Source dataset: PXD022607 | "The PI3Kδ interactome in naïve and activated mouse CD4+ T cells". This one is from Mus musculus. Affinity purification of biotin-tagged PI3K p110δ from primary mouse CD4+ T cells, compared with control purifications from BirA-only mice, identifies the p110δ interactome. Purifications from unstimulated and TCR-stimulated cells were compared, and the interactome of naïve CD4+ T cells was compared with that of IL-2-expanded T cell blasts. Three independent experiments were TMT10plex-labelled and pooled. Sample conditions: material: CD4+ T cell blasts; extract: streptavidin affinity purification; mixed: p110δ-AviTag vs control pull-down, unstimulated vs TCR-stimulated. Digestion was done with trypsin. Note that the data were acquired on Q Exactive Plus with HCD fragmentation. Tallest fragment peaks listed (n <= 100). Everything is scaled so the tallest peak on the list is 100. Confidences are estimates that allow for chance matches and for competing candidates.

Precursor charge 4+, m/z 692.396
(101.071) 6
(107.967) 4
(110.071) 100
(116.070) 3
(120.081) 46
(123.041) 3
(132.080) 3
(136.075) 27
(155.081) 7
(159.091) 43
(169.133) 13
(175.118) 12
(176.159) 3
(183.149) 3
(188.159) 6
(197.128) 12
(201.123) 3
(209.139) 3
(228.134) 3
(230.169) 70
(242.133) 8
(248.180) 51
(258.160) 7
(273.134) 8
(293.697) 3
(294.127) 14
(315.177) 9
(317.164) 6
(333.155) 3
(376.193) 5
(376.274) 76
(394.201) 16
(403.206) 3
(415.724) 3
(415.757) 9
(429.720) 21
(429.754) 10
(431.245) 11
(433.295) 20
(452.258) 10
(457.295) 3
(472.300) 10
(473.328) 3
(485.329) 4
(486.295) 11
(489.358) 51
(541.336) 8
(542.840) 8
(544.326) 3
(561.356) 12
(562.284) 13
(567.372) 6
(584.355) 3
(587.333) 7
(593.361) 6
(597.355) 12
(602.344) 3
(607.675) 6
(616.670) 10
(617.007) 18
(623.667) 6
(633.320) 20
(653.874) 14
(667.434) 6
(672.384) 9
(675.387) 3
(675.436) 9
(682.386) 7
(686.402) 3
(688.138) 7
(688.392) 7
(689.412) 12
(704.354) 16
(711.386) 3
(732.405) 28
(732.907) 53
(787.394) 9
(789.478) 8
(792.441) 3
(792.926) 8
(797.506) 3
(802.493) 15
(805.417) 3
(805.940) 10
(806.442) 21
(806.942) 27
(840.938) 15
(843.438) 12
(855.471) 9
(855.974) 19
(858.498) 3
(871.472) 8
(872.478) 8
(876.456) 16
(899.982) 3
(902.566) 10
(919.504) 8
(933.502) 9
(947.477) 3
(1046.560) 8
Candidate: (tmt)-SNMAATAAFNK(tmt)DALLNWLK(tmt)
Estimated confidence: very likely
Formula: C117[13C]12H207N28[15N]3O33S
Calculated monoisotopic mass: 2765.5507 Da
Share of listed intensity explained: 33%
Bond coverage: 11 of 18
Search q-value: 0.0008
Precursor neutral mass: 2765.555 Da
Fragment assignments:
ion	m/z
Imm-F	120.081
Imm-W	159.091
whole tag	230.169
int(AFN)	333.155
y_1	376.274
b_2	431.245
y_2	489.358
int(K(tmt)DA)	544.326
b_3	562.284
int(NK(tmt)D)	587.333
b_4	633.320
y_3	675.436
precursor-NH3^4	688.138
precursor-NH3^4+i	688.392
b_5	704.354
b_6-H2O	787.394
y_4	789.478
b_12^2	840.938
y_5	902.566
b_8	947.477
b_16^2	1046.560